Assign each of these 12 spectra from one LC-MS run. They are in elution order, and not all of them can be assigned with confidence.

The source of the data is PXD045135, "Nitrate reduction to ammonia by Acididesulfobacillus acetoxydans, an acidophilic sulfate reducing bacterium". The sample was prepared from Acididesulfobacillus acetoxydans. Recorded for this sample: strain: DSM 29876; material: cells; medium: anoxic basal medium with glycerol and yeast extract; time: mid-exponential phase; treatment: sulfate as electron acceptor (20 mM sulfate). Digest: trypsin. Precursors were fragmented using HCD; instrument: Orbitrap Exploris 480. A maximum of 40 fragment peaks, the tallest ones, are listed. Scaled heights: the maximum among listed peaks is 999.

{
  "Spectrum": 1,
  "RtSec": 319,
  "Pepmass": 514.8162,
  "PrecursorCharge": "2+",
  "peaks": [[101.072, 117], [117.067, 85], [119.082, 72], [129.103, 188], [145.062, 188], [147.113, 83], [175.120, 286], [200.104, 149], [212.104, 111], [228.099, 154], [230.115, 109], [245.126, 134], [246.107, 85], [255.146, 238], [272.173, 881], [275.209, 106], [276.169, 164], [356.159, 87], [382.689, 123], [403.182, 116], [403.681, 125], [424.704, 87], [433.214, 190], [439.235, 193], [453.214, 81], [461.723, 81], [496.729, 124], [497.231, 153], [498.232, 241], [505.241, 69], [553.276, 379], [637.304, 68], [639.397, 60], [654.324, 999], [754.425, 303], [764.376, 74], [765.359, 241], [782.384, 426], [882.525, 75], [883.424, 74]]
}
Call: GRNVVLDKK
Chance of being right: 90%
Precursor error: +3.9 ppm
Matched intensity: 14%
Assignments: 147.113 y1, 275.209 y2, 639.397 b6, 754.425 b7, 882.525 b8, 129.103 y1-H2O, 255.146 b5-NH3++
Likely also present: SGTQTNYTR (2+, m/z 514.25): 145.062 b2, 175.120 y1, 276.169 y2, 439.235 y3, 553.276 y4, 654.324 y5, 782.384 y6

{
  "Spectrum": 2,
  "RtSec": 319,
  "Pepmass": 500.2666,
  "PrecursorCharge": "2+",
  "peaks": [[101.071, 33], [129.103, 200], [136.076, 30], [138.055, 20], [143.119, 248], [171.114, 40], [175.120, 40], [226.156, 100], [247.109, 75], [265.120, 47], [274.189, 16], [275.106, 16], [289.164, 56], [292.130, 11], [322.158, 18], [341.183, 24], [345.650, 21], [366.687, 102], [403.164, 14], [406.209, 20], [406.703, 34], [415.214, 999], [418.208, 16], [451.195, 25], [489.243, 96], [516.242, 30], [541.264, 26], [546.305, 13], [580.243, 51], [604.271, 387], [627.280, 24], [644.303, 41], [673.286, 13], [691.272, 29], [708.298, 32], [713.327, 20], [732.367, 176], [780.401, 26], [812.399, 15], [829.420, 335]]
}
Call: GIPKDAENR
Chance of being right: 99%
Precursor error: +4.1 ppm
Matched intensity: 77%
Assignments: 175.120 y1, 289.164 y2, 418.208 y3, 489.243 y4, 604.271 y5, 732.367 y6, 366.687 y6++, 829.420 y7, 415.214 y7++, 171.114 b2, 812.399 y7-NH3, 406.209 y7-H2O++, 406.703 y7-NH3++, 143.119 a2, 226.156 int(PK), 341.183 int(PKD), 541.264 int(PKDAE)

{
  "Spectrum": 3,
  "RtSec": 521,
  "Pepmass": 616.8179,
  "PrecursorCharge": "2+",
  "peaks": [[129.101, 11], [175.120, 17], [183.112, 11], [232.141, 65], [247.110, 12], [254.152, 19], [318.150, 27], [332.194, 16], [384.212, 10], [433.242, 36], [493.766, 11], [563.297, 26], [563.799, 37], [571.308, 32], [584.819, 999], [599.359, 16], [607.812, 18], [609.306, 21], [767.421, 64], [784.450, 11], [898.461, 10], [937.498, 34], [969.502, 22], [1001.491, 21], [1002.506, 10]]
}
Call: VM[Oxidation]AMPARVEGR
Chance of being right: 99%
Precursor error: +3.8 ppm
Matched intensity: 87%
Assignments: 175.120 y1, 232.141 y2, 784.450 y7, 493.766 y9++, 247.110 b2, 318.150 b3, 1001.491 b9, 767.421 y7-NH3, 384.212 y7-NH3++, 898.461 y8-NH3, 969.502 y9-NH3, 183.112 b2-CH4SO, 254.152 b3-CH4SO, 937.498 b9-CH4SO, 584.819 p-CH4SO++, 607.812 p-H2O++

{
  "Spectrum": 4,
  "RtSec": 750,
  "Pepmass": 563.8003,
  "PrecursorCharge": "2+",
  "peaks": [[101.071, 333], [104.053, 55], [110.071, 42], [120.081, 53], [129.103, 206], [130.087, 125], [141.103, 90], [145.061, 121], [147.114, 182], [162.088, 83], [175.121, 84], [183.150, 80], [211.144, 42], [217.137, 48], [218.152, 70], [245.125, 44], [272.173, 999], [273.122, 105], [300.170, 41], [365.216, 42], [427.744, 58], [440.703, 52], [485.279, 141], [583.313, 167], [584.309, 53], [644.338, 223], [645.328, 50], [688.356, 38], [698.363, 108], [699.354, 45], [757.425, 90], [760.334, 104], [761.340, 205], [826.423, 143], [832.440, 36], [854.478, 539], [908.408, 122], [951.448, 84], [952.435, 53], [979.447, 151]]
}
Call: SGQPLGVTDPR
Chance of being right: 99%
Precursor error: +7.3 ppm
Matched intensity: 54%
Assignments: 175.121 y1, 272.173 y2, 644.338 y6, 757.425 y7, 854.478 y8, 427.744 y8++, 145.061 b2, 273.122 b3, 245.125 a3, 183.150 int(PL-CO), 211.144 int(PL), 583.313 int(PLGVTD), 101.071 immonium Q

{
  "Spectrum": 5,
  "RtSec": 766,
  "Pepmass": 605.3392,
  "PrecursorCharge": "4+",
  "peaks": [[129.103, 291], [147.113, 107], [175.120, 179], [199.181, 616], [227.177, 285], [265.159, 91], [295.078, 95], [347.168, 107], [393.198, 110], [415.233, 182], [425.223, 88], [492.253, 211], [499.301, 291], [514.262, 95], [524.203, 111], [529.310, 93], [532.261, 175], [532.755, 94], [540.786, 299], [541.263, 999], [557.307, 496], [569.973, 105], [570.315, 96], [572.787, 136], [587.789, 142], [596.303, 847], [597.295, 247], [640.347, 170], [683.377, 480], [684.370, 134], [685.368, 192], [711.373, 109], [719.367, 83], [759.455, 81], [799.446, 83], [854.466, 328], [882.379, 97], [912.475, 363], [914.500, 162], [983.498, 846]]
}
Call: KQSAPQAPVEKHDTAAWANIKK
Chance of being right: 60%
Assignments: 147.113 y1, 759.455 y6, 854.466 y15++, 569.973 y15+++, 415.233 b4, 640.347 b6, 711.373 b7, 129.103 y1-H2O, 683.377 y12-NH3++

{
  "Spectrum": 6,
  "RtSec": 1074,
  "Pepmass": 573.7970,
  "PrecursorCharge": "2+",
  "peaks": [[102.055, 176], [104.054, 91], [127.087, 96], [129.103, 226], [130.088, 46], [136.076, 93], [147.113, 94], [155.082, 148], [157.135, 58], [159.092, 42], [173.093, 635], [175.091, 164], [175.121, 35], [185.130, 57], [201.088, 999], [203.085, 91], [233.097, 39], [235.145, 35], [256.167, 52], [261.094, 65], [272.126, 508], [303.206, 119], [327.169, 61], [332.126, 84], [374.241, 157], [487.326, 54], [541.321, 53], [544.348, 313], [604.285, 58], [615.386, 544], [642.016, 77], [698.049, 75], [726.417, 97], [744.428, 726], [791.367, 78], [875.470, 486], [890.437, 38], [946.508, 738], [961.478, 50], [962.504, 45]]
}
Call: AEAMEAGLAGVK
Chance of being right: 99%
Precursor error: +3.8 ppm
Matched intensity: 85%
Assignments: 147.113 y1, 303.206 y3, 374.241 y4, 487.326 y5, 544.348 y6, 615.386 y7, 744.428 y8, 875.470 y9, 946.508 y10, 201.088 b2, 272.126 b3, 129.103 y1-H2O, 130.088 y1-NH3, 726.417 y8-H2O, 173.093 a2, 157.135 int(LA-CO), 175.091 int(AM-CO), 185.130 int(LA), 203.085 int(AM), 233.097 int(ME-CO), 261.094 int(ME), 102.055 immonium E, 104.054 immonium M

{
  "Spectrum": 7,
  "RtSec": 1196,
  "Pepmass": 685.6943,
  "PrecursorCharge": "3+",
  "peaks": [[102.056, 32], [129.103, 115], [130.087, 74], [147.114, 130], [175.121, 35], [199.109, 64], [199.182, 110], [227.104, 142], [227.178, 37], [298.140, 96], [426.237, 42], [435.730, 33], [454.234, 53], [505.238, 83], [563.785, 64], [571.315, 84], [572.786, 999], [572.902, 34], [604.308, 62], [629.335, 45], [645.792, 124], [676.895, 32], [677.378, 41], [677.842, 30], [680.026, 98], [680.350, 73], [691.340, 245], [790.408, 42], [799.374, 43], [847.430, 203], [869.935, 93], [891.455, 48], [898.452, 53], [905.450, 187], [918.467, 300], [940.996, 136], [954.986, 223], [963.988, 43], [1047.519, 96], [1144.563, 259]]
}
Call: AGGERAQEVLNQAREEAVK
Chance of being right: 90%
Precursor error: +5.1 ppm
Matched intensity: 19%
Assignments: 147.114 y1, 799.374 b8, 869.935 b16++, 905.450 b17++, 954.986 b18++, 129.103 y1-H2O, 130.087 y1-NH3, 102.056 immonium E
Likely also present: LLPEAGVSVGESGR (2+, m/z 685.87): 175.121 y1, 227.178 b2, 505.238 y5, 604.308 y6, 691.340 y7, 790.408 y8, 847.430 y9, 918.467 y10, 1047.519 y11, 1144.563 y12

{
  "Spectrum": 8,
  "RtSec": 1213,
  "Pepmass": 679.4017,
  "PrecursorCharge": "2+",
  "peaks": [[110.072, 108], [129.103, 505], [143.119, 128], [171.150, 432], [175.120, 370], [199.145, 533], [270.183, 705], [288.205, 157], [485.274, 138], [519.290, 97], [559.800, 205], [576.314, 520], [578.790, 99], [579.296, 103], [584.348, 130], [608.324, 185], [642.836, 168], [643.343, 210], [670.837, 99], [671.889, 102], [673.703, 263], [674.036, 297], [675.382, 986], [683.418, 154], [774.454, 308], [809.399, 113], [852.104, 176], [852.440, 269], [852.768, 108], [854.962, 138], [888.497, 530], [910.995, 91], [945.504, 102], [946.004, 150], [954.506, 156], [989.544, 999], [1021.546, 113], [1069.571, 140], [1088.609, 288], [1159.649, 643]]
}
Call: VVAVTNVVGSSVAR
Chance of being right: 99%
Precursor error: +12.0 ppm
Matched intensity: 61%
Assignments: 175.120 y1, 519.290 y5, 576.314 y6, 675.382 y7, 774.454 y8, 888.497 y9, 989.544 y10, 1088.609 y11, 1159.649 y12, 199.145 b2, 270.183 b3, 584.348 b6, 683.418 b7, 171.150 a2

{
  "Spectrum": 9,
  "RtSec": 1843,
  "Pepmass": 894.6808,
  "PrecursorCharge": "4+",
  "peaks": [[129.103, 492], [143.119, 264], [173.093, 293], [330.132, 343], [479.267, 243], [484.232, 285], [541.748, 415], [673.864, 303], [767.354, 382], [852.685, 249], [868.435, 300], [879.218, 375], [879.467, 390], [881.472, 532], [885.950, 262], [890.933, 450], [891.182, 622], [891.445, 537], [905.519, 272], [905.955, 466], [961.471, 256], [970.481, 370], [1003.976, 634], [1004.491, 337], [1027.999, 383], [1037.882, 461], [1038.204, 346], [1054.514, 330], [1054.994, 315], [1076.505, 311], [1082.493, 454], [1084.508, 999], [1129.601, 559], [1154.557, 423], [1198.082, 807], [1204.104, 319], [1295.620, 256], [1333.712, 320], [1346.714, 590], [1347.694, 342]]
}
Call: ATFKDGM[Oxidation]VTDVGGINDQSFNEGAWNGLQKFGQK
Chance of being right: 90%
Precursor error: +4.3 ppm
Matched intensity: 36%
Assignments: 479.267 y4, 905.519 y8, 1333.712 y12, 905.955 y16++, 1084.508 y19++, 1198.082 y22++, 173.093 b2, 767.354 b7, 484.232 b9++, 1082.493 b10, 541.748 b10++, 1295.620 b13, 129.103 y1-H2O, 961.471 y17-NH3++

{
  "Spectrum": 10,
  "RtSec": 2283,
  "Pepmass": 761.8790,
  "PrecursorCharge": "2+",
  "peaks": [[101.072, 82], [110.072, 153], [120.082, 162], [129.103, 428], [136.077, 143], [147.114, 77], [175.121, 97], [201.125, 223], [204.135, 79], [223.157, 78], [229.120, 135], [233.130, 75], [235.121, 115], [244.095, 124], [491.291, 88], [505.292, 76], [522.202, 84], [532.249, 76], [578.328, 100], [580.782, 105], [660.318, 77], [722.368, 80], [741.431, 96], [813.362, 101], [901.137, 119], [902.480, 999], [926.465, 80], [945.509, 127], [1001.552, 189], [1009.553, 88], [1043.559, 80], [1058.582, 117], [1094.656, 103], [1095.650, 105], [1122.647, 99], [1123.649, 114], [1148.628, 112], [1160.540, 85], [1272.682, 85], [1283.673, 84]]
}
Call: AGDMFVPEVLMSAR
Chance of being right: 90%
Precursor error: +7.5 ppm
Matched intensity: 34%
Assignments: 175.121 y1, 902.480 y8, 1001.552 y9, 1148.628 y10, 244.095 b3, 522.202 b5, 101.072 a2, 120.082 immonium F

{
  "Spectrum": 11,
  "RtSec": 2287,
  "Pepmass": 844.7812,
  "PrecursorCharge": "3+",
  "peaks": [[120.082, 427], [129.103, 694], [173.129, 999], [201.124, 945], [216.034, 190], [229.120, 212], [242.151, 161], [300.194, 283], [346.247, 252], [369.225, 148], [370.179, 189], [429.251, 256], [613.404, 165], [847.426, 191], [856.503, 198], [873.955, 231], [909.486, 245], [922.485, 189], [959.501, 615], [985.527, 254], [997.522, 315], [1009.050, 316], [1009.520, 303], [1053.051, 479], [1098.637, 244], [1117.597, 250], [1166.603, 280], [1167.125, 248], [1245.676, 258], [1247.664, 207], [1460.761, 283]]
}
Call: SIVESVTADGLNTFLEENPAVAKK
Chance of being right: 90%
Precursor error: +3.9 ppm
Matched intensity: 66%
Assignments: 346.247 y3, 613.404 y6, 856.503 y8, 985.527 y9, 1098.637 y10, 1245.676 y11, 1460.761 y13, 959.501 y18++, 1009.050 y19++, 1166.603 y22++, 201.124 b2, 300.194 b3, 129.103 y1-H2O, 173.129 a2, 229.120 int(VE), 242.151 int(AVA), 120.082 immonium F

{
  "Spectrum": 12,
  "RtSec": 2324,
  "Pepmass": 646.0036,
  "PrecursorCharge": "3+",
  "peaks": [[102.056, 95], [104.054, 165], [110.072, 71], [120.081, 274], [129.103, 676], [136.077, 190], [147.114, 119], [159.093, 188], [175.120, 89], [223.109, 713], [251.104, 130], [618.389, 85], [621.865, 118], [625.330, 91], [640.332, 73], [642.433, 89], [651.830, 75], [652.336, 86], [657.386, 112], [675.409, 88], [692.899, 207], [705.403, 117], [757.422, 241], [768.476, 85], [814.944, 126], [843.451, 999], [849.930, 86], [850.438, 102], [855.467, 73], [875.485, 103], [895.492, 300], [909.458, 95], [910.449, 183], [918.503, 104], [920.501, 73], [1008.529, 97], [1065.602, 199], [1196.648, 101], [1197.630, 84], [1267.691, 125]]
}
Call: SYGDEAALESRVAEILGR
Chance of being right: 90%
Precursor error: +9.9 ppm
Matched intensity: 44%
Assignments: 175.120 y1, 621.865 y11++, 657.386 y12++, 692.899 y13++, 757.422 y14++, 814.944 y15++, 843.451 y16++, 251.104 b2, 223.109 a2, 640.332 p-NH3+++, 102.056 immonium E, 136.077 immonium Y
Likely also present: QDLVNVAMGLGYDTLKAK (3+, m/z 646.02): 147.114 y1, 675.409 y6, 895.492 y8, 1065.602 y10, 1196.648 y11